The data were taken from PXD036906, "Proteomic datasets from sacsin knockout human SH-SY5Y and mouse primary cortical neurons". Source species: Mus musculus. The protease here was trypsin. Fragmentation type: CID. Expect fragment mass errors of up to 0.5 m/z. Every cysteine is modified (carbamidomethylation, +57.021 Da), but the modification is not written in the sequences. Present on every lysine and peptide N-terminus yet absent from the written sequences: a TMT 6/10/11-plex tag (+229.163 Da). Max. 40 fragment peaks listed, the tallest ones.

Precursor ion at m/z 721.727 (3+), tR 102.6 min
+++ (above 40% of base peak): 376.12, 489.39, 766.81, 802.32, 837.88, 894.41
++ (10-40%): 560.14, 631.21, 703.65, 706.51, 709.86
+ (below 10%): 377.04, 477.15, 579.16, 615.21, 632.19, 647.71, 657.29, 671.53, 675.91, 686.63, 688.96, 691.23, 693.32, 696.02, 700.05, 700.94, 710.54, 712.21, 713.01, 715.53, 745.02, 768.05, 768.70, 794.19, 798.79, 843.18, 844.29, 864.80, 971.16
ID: GGEFAWCDGPLLAALK
Certainty: 90%
Other possibilities: none close
Modifications: only the fixed ones
Molecular formula: C94[13C]8H157N21[15N]2O26S
Theoretical neutral mass: 2162.1600 Da
Intensity explained: 72%
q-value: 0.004
Residues whose order the peaks leave open: G1-A5, W6-L11
Ions assigned: {"y1": 376.12, "y1 isotope": 377.04, "y2": 489.39, "y3": 560.14, "y4": 631.21, "y4 isotope": 632.19, "b5": 691.23, "b11 2+": 710.54, "b12 2+": 766.81, "b13 2+": 802.32, "b14 2+": 837.88, "b15 2+": 894.41}